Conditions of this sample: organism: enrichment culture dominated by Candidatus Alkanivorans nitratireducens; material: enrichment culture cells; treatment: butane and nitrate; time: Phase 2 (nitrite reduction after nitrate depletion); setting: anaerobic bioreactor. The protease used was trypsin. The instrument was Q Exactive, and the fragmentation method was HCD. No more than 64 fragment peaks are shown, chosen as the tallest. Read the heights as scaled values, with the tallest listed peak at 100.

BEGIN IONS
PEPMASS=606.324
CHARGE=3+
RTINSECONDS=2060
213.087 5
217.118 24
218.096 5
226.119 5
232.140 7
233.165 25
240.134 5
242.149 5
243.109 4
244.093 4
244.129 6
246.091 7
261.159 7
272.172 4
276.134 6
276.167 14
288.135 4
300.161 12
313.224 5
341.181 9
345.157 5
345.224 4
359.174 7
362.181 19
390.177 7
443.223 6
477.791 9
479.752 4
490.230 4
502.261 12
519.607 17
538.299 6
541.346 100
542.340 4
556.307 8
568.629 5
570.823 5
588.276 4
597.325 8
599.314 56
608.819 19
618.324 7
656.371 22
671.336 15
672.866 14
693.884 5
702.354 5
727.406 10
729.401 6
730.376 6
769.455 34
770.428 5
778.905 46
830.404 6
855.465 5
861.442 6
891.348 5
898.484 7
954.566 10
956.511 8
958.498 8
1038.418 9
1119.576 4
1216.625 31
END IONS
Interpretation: IFPDKPYTQKPPETR
Confidence: high
Elemental formula: C84H129N21O24
Calculated monoisotopic mass: 1815.9519 Da
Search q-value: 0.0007
Residues the ladder does not order: P12-E13, T14-R15
Peak labels: 276.167 is y2+ +TR, 502.261 is y4+ +PE, 599.314 is y5+ +P, 300.161 is y5++, 727.406 is y6+ +K, 855.465 is y7+ +Q, 956.511 is y8+ +T, 1119.576 is y9+ +Y, 1216.625 is y10+ +P, 608.819 is y10++, 672.866 is y11++ +K, 730.376 is y12++ +D, 778.905 is y13++ +P, 519.607 is y13+++, 568.629 is y14+++ +F, 261.159 is b2+ +IF, 861.442 is b7+, 341.181 is b6-NH3++, 233.165 is a2+, 490.230 is PYTQ internal, 618.324 is PYTQK internal